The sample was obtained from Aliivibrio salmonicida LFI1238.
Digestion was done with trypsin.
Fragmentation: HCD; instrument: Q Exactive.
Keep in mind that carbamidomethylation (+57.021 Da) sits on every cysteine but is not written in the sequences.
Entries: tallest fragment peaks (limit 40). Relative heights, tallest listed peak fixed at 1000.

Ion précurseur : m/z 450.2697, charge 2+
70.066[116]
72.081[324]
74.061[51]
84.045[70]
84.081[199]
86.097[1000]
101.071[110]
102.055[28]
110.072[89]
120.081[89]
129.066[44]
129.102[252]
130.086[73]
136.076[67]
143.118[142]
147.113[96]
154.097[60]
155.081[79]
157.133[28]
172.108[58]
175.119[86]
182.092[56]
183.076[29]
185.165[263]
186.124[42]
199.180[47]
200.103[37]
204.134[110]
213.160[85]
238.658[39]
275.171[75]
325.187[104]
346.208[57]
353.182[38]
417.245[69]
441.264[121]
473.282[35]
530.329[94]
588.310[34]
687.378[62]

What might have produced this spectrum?
QAGILAAAGK
ID confidence: very strong

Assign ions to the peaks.
y1 (147.113), y2 (204.134), y3 (275.171), y4 (346.208), y5 (417.245), y6 (530.329), b2 (200.103), y1-H2O (129.102), y1-NH3 (130.086), y2-H2O (186.124), b2-H2O (182.092), b2-NH3 (183.076), b4-NH3 (353.182), a1 (101.071), a2 (172.108), precursor-H2O++ (441.264), internal AG (129.066), immonium Q-NH3 (84.045), immonium K-NH3 (84.081), immonium L/I (86.097)

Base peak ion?
The ion at m/z 86.097 is immonium L/I, corresponding to the immonium ion of leucine or isoleucine.

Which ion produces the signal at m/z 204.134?
You are looking at y2 at m/z 204.134, which corresponds to the last 2 residues (GK), charge 1+.

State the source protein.
L-allo-threonine aldolase (gly, B6ERK3), residues 263 to 272.